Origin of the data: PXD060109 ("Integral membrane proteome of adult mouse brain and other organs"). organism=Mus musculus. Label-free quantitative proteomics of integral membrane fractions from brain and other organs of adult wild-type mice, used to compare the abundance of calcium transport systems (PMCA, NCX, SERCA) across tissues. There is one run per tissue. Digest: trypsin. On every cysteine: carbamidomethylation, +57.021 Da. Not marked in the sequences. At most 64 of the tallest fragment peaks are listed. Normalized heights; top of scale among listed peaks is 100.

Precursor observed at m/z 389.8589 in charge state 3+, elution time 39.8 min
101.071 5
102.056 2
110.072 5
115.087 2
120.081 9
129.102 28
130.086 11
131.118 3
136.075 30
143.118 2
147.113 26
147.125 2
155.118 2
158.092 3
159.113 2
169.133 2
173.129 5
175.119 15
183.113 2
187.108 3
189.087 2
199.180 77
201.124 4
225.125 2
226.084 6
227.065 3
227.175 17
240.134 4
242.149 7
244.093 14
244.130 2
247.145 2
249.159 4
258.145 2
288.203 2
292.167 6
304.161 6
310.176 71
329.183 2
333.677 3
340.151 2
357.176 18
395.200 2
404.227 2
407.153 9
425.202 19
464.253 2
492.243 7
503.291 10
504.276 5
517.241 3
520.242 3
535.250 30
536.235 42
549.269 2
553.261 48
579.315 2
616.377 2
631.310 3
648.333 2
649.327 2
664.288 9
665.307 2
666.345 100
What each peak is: {"y1": 175.119, "y2": 304.161, "y4": 504.276, "y9^2+": 520.242, "b2": 258.145, "b3": 329.183, "b4": 492.243, "b5": 549.269, "b6": 664.288, "y1-NH3": 158.092, "y4-NH3^2+": 244.130, "b2-H2O": 240.134, "a4": 464.253, "E immonium": 102.056, "Y immonium": 136.075}
Putative peptide: KEAYGDLSER
Confidence in the match: 90%
Modifications: none
Monoisotopic mass: 1166.5568 Da
Mass error: -1.6 ppm
Taxon: Mus musculus
Neutral mass: 1166.555 Da